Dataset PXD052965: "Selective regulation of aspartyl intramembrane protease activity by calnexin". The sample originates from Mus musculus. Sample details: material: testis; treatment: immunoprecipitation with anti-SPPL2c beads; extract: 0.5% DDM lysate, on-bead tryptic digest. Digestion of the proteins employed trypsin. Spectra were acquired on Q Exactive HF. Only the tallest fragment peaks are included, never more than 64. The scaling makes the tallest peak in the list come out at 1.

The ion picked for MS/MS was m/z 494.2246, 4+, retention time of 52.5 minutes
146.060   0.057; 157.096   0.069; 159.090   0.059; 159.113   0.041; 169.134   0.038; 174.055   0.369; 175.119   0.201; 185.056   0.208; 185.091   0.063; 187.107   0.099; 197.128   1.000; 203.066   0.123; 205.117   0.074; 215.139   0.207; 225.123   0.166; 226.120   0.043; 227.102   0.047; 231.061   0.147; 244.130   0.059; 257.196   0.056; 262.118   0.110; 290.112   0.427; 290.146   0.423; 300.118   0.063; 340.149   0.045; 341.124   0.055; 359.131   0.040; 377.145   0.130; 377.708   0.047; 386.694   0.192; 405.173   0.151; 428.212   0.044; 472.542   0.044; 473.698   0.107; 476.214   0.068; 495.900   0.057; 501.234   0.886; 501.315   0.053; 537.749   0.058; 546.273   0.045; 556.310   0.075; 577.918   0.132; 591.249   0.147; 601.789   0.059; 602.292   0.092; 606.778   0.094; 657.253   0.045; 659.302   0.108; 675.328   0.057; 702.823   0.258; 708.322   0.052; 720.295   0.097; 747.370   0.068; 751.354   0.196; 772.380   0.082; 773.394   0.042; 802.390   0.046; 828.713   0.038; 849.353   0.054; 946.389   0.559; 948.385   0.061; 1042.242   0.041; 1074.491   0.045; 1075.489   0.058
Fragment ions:
* 175.119 = y1
* 290.146 = y2
* 405.173 = y3
* 591.249 = y4
* 720.295 = y5
* 946.389 = y7
* 473.698 = y7++
* 1074.491 = y8
* 537.749 = y8++
* 601.789 = y9++
* 659.302 = y10++
* 702.823 = y11++
* 751.354 = y12++
* 501.234 = y12+++
* 577.918 = y14+++
* 225.123 = b2-H2O
* 340.149 = b3-H2O
* 215.139 = a2
* 157.096 = int PS-CO
* 185.056 = int SD-H2O
* 185.091 = int PS
* 203.066 = int SD
* 227.102 = int PE
* 231.061 = int DD
* 244.130 = int DK
* 257.196 = int KK
* 300.118 = int DPS
* 428.212 = int PSDK
* 556.310 = int PSDKK
* 657.253 = int PEEWD
* 159.090 = W immonium
* 1075.489 = y8 isotope
Peptide call: EIDDPSDKKPEEWDDR (prob. 99%)
Modifications: none | Formula: C83H124N22O34 | Intensity explained: 57% | Residues whose order the peaks leave open: E1-I2, P10-E11